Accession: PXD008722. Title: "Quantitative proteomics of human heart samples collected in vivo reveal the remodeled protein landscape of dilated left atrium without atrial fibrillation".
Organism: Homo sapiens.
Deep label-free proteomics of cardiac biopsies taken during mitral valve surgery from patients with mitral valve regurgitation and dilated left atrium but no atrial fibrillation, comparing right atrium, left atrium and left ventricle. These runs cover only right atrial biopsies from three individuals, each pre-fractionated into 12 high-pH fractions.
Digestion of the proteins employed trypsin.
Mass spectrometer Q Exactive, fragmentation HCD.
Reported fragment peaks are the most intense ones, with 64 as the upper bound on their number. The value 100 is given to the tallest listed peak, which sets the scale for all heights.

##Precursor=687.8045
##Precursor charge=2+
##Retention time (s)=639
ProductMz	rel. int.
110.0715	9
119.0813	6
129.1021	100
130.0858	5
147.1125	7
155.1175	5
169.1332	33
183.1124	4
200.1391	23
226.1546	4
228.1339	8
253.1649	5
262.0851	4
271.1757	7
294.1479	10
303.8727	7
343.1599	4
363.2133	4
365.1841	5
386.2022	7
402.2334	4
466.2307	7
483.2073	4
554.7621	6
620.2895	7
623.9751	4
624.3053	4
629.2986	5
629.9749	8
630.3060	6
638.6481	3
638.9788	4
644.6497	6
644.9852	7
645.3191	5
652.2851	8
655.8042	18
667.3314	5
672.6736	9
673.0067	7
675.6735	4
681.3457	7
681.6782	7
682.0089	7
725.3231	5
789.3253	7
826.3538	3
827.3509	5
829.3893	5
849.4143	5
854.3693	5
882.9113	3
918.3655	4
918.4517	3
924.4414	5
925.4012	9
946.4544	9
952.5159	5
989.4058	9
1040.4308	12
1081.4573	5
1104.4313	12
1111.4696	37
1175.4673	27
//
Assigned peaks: 147.1125 = y1 +K, 294.1479 = y2 +M[+15.9949], 365.1841 = y3 +A, 466.2307 = y4 +T, 629.2986 = y5 +Y, 789.3253 = y6 +C[+57.0215], 918.3655 = y7 +E, 989.4058 = y8 +A, 1104.4313 = y9 +D, 1175.4673 = y10 +A, 652.2851 = y11++ +K, 200.1391 = b2 +AK, 271.1757 = b3 +A, 386.2022 = b4 +D, 1081.4573 = b10, 129.1021 = y1-H2O, 130.0858 = y1-NH3, 402.2334 = y4-CH4SO, 725.3231 = y6-CH4SO, 854.3693 = y7-CH4SO, 925.4012 = y8-CH4SO, 1040.4308 = y9-CH4SO, 1111.4696 = y10-CH4SO, 620.2895 = y11-CH4SO++, 183.1124 = b2-NH3, 253.1649 = b3-H2O, 655.8042 = p-CH4SO++
Suggested sequence: AKADAEC[+57.0215]YTAM[+15.9949]K [99%]
Molecular formula: C56H91N15O21S2
Calculated monoisotopic mass: 1373.5955 Da
Backbone bonds with an ion: 11 of 11
Taxon: Homo sapiens
Order not shown by the fragments: none